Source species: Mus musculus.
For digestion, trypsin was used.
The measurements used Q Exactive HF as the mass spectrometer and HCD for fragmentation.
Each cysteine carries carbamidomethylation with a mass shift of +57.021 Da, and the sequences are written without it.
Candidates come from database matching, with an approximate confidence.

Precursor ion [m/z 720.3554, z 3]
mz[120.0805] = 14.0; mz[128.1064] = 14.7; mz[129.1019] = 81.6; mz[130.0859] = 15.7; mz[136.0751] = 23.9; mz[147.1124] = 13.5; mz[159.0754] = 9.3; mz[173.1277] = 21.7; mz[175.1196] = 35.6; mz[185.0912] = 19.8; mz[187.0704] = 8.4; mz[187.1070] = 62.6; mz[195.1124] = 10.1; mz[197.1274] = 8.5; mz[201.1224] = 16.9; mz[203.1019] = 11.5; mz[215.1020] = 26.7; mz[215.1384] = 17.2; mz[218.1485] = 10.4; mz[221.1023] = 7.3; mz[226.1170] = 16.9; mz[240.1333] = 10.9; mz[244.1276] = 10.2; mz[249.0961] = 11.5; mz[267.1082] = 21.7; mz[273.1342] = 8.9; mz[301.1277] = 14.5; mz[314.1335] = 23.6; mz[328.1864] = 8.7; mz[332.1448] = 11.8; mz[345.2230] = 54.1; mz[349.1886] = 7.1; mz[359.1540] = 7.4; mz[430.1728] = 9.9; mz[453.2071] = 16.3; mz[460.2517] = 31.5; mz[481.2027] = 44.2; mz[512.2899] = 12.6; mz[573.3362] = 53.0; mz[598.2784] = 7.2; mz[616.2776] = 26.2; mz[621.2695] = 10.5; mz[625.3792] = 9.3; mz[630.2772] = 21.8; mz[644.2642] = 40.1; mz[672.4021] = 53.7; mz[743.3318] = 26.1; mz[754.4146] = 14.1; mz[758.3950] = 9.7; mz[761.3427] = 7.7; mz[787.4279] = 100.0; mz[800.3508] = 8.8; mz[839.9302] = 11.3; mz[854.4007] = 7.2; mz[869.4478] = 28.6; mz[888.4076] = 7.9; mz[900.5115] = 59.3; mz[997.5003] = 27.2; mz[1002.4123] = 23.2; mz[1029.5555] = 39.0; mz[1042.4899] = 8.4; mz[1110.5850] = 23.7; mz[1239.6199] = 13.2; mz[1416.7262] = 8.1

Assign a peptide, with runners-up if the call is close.
DVEHYVGSDKEIDVIDVAR (0.99)

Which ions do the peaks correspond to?
136.0751 [Imm-Y], 175.1196 [y1], 187.1070 [a2], 215.1020 [b2], 244.1276 [internal-DK], 249.0961 [internal-EH-H2O], 267.1082 [internal-EH], 273.1342 [internal-HY-CO], 301.1277 [internal-HY], 328.1864 [internal-IDV], 345.2230 [y3], 359.1540 [internal-VGSD], 430.1728 [internal-EHY], 453.2071 [a4], 460.2517 [y4], 481.2027 [b4], 573.3362 [y5], 621.2695 [b11-H2O++], 630.2772 [b11++], 644.2642 [b5], 672.4021 [y6], 743.3318 [b6], 758.3950 [y14++], 787.4279 [y7], 800.3508 [b7], 839.9302 [y15++], 900.5115 [y8], 1002.4123 [b9], 1029.5555 [y9], 1416.7262 [y13]

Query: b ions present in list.
b2, b4, b5, b6, b7, b9 and b11.